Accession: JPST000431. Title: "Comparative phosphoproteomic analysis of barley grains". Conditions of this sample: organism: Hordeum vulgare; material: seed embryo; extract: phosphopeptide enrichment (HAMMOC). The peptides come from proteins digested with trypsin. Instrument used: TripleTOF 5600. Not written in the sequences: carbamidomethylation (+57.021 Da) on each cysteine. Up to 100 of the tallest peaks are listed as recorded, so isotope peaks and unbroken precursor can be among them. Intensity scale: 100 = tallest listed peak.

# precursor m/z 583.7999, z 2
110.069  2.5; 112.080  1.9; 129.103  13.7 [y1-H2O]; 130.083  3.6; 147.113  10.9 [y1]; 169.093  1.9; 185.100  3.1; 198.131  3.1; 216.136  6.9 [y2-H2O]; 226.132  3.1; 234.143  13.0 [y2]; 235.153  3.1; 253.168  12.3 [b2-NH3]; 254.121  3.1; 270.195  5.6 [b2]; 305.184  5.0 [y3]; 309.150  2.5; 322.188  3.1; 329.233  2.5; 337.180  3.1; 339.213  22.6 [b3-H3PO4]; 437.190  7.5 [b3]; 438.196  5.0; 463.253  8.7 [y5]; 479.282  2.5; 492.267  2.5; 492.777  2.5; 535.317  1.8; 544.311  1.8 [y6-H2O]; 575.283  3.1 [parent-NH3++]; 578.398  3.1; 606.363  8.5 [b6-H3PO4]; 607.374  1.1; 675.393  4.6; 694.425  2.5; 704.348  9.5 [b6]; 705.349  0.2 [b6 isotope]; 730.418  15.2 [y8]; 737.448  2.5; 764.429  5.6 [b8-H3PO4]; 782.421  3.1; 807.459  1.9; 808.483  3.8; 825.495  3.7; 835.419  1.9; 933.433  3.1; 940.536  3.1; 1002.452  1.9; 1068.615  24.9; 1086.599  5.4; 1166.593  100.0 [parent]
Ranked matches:
1. LRS[Phospho]PAVSAASK [0.99]
Mods: phosphorylation on S3
Error: -0.3 ppm
Intensity explained: 68%
Bonds covered: 6 of 10
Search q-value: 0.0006
Stretches of unproven order: L1-R2, P4-V6, S7-A8